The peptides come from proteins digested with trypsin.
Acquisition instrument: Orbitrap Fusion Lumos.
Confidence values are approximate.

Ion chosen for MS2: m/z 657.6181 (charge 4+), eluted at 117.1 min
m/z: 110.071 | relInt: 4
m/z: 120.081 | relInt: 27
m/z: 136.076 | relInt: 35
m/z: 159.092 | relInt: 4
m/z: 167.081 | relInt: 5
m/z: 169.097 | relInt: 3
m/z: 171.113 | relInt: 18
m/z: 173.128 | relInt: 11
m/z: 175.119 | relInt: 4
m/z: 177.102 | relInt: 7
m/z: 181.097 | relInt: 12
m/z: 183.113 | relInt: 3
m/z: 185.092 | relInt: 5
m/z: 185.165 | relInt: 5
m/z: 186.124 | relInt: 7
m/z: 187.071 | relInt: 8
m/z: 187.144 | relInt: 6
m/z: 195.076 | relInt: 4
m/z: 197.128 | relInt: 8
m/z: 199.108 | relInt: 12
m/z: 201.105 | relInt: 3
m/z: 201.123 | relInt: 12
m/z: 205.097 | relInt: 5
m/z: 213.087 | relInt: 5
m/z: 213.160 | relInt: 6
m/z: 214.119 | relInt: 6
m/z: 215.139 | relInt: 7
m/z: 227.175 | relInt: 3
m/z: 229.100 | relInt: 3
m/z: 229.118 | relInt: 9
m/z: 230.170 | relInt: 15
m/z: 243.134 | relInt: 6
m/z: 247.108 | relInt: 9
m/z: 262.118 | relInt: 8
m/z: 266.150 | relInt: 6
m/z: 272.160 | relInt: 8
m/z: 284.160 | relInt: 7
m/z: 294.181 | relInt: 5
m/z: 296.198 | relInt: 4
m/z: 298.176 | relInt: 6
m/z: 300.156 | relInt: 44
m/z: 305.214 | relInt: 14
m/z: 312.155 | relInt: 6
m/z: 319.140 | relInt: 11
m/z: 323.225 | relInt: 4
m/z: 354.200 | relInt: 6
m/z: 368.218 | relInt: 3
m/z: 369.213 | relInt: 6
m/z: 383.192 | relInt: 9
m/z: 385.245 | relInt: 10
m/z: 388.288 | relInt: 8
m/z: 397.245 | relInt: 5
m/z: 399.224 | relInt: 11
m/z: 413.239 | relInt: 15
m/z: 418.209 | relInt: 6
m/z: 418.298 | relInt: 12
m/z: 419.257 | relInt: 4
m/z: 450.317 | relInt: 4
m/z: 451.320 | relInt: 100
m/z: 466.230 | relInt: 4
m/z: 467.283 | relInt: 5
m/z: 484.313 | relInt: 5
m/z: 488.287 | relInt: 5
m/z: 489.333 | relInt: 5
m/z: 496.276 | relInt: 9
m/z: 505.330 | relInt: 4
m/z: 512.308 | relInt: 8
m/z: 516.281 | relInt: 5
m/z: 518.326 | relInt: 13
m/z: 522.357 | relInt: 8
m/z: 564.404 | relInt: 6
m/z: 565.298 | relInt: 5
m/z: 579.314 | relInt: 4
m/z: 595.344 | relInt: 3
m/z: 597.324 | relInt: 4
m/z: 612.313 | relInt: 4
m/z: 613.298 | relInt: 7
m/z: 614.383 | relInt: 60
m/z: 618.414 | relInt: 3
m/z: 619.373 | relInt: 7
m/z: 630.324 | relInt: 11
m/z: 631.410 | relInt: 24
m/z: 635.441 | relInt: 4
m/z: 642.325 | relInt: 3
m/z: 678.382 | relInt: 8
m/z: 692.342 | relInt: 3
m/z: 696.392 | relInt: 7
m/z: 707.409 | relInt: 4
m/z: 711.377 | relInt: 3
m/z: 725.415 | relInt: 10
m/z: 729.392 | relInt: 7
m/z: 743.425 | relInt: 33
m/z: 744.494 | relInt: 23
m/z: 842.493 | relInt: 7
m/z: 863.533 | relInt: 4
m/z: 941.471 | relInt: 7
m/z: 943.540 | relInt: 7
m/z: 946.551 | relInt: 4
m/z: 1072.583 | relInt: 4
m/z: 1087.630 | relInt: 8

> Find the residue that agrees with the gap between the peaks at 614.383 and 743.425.
The residue mass of glutamate (E) is 129.043, which matches the gap of 129.042.

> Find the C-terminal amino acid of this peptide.
Lysine, symbol K.

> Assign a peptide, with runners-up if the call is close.
LGEIVTTIPTIGFNVETVEYK(tmtpro) [almost certain, 99%]

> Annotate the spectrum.
ion	m/z
imm F	120.08
imm Y	136.08
b2	171.11
internal VT-28	173.13
internal GF-28	177.10
internal PT-18	181.10
internal VT-18	183.11
internal IV-28	185.17
internal NV-28	186.12
internal GE	187.07
internal TI-28	187.14
internal TI-18	197.13
internal PT	199.11
internal VT	201.12
internal GF	205.10
internal IV	213.16
internal NV	214.12
internal TI	215.14
internal VE	229.12
internal EI	243.13
internal FN	262.12
a3	272.16
b3	300.16
intact tag	305.21
internal GFN	319.14
internal PTIG	369.21
a4	385.25
internal GEIV	399.22
b4	413.24
internal GFNV	418.21
y1	451.32
a5	484.31
b5	512.31
internal PTIGF	516.28
b6-18	595.34
y2	614.38
internal PTIGFN	630.32
b7-18	696.39
y3-18	725.42
y3	743.43
y4	842.49
y5	943.54
y6	1072.58